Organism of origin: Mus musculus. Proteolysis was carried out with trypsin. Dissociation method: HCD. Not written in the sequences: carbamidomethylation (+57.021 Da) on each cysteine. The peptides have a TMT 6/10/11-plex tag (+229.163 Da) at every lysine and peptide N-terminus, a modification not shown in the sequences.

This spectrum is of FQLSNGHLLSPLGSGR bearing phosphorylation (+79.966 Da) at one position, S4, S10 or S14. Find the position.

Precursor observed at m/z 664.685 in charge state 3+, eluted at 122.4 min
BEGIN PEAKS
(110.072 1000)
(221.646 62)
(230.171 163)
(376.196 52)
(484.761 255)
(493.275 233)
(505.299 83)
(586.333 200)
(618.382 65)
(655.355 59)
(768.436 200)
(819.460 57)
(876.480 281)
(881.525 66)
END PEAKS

The modification is on S10: FQLSNGHLLS[Phospho]PLGSGR. The site that agrees with y4 at 376.196 and y6 at 586.333 is S10 and not S14. When tested against b5 at 819.460 and b6 at 876.480, the placement at S10 holds and the placement at S4 does not.

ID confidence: secure
Labelled peaks:
110.072	H immonium
230.171	tag ion
376.196	y4
505.299	b2
586.333	y6
618.382	b3
655.355	y7-H3PO4
768.436	y8-H3PO4
819.460	b5
876.480	b6
881.525	y9-H3PO4